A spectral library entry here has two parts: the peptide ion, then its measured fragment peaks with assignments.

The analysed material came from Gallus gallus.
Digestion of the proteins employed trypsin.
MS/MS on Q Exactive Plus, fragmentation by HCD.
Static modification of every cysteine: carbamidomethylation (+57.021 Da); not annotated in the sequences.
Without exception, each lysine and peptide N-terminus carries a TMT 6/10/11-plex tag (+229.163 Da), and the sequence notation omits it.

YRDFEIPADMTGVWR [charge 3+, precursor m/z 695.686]
1421.654 [6]
1336.654 [5] <b9>
1146.568 [5]
1145.552 [5]
1053.551 [13] <b6>
1036.511 [4]
1034.479 [5]
1032.488 [64] <y9>
1025.562 [7] <a6>
964.943 [9]
964.455 [6]
940.467 [40] <b5>
935.434 [33] <y8>
923.442 [22] <b5-17>
912.472 [11] <a5>
895.443 [6]
864.399 [27] <y7>
847.387 [5]
813.390 [12] <b12^2>
804.385 [6] <b12-18^2>
794.395 [10] <b4-17>
785.361 [5]
749.371 [46] <y6>
734.356 [8] <b10^2>
672.293 [4]
668.837 [51] <b9^2>
664.356 [6] <b3>
647.328 [15] <b3-17>
632.843 [5]
618.332 [19] <y5>
611.322 [9] <b8^2>
575.806 [12] <b7^2>
527.280 [18] <b6^2>
517.294 [10]
516.749 [10] <y9^2>
513.282 [29]
489.267 [5]
473.325 [4]
470.738 [100] <b5^2>
470.237 [6]
458.792 [4]
456.740 [55]
443.733 [7]
406.217 [8] <b4^2>
376.273 [7]
361.194 [6] <y2>
344.170 [14] <y2-17>
332.683 [38] <b3^2>
327.143 [6]
296.689 [11]
284.122 [22] <int PAD>
248.179 [6]
230.169 [17] <intact tag>
229.128 [5]
177.112 [10]
175.118 [31] <y1>
169.097 [11] <int PA>
159.091 [24] <W immonium>
158.091 [6] <y1-17>
141.102 [16] <int PA-28>
136.075 [4] <Y immonium>
133.086 [41]
120.081 [20] <F immonium>
102.055 [8] <E immonium>
Assignment confidence: 99%

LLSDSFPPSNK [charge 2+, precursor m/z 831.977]
1505.822 [17]
1504.823 [11]
1488.800 [3]
1433.799 [7]
1320.697 [11] <y10>
1208.607 [3]
1207.626 [9]
1120.585 [6] <y8>
1102.592 [3]
1005.553 [20] <y7>
989.540 [5] <b7>
918.522 [9] <y6>
892.496 [29] <b6>
888.434 [3]
874.483 [9] <b6-18>
864.497 [20] <a6>
846.487 [3]
822.971 [10] <precursor-18^2>
771.454 [100] <y5>
770.445 [5]
754.431 [4] <y5-17>
753.442 [5] <y5-18>
746.417 [3]
745.426 [28] <b5>
728.412 [8]
727.419 [5] <b5-18>
674.402 [22] <y4>
658.396 [45] <b4>
616.343 [5]
614.329 [7]
613.329 [4]
599.371 [4]
577.353 [5] <y3>
575.371 [3]
561.365 [5]
543.371 [7] <b3>
490.317 [9] <y2>
485.329 [4]
477.239 [3]
456.337 [21] <b2>
447.311 [6]
428.342 [5] <a2>
414.290 [3]
414.197 [3]
396.187 [4] <int PPSN>
393.233 [5]
386.231 [4] <y5^2>
377.237 [3]
376.275 [24] <y1>
364.710 [4]
343.253 [37] <b1>
315.258 [18] <a1>
282.144 [4] <int PPS>
248.180 [8]
238.119 [4]
230.169 [84] <intact tag>
229.167 [3]
188.160 [4]
185.091 [3] <int PS>
175.156 [5]
175.118 [3]
169.097 [4]
141.102 [3]
120.081 [7] <F immonium>
Assignment confidence: 99%

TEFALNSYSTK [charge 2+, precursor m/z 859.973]
1563.818 [74]
1561.814 [28]
1560.809 [15]
1546.789 [10]
1544.766 [5]
1543.784 [5]
1489.770 [13]
1388.729 [16] <y10>
1361.675 [6]
1343.669 [4] <b10>
1325.644 [5] <b10-18>
1260.654 [4]
1259.685 [23] <y9>
1242.629 [8] <b9>
1155.581 [10] <b8>
1137.580 [5] <b8-18>
1127.584 [4] <a8>
1112.610 [23] <y8>
1041.577 [28] <y7>
992.521 [18] <b7>
974.510 [6] <b7-18>
928.491 [37] <y6>
911.465 [4] <y6-17>
905.493 [28] <b6>
877.497 [4] <a6>
851.458 [42] <precursor-17^2>
850.963 [30] <precursor-18^2>
841.961 [4]
837.959 [18]
837.455 [6]
814.447 [25] <y5>
791.448 [39] <b5>
763.460 [7]
727.417 [22] <y4>
678.364 [62] <b4>
677.364 [3]
650.371 [9] <a4>
607.328 [46] <b3>
579.333 [17] <a3>
564.354 [36] <y3>
477.321 [23] <y2>
460.260 [60] <b2>
459.259 [3]
442.249 [4] <b2-18>
432.265 [14] <a2>
376.275 [43] <y1>
375.272 [3]
331.217 [29] <b1>
330.270 [3]
303.224 [12] <a1>
287.191 [6]
248.181 [3]
230.170 [100] <intact tag>
229.167 [4]
188.159 [6]
186.153 [8]
176.159 [6]
175.157 [4]
175.119 [4]
173.149 [14]
156.123 [6]
138.054 [7]
136.076 [6] <Y immonium>
120.081 [5] <F immonium>
Assignment confidence: 99%

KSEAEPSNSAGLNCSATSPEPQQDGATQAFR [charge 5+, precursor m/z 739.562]
1323.708 [26]
1322.667 [8]
1218.580 [19] <y11>
1121.538 [8] <y10>
1104.503 [6] <y10-17>
1103.550 [6]
1086.592 [10]
1003.584 [10] <b5>
993.475 [24] <y9>
958.433 [7]
872.472 [15] <b13^2>
865.415 [26] <y8>
815.447 [22] <b12^2>
801.450 [7]
778.395 [8]
772.476 [21]
758.903 [100] <b11^2>
758.408 [9]
750.391 [38] <y7>
731.849 [7]
731.370 [7]
730.904 [20]
730.393 [40] <b10^2>
723.351 [7]
721.386 [15] <b10-18^2>
707.922 [25]
707.353 [38]
701.440 [14]
695.394 [16]
694.873 [30] <b9^2>
685.869 [13] <b9-18^2>
680.880 [8]
679.863 [13]
675.355 [27] <y6-18>
666.365 [7]
651.357 [32] <b8^2>
642.355 [6] <b8-18^2>
635.324 [15]
622.329 [13] <y5>
617.313 [7]
609.795 [30] <y11^2>
601.285 [13] <y11-17^2>
594.338 [15] <b7^2>
585.331 [6] <b7-18^2>
521.288 [8] <y4>
502.292 [28] <b5^2>
464.271 [6]
457.915 [12]
457.585 [10]
393.230 [17] <y3>
376.277 [14]
354.178 [8] <int PQQ>
322.187 [6] <y2>
275.081 [8] <int NC>
262.151 [8]
248.181 [6]
230.169 [22] <intact tag>
227.102 [17] <int EP>
226.118 [24] <int PQ>
199.108 [7] <int EP-28>
198.124 [6] <int PQ-28>
175.119 [17] <y1>
115.087 [14]
110.072 [7]
Assignment confidence: 99%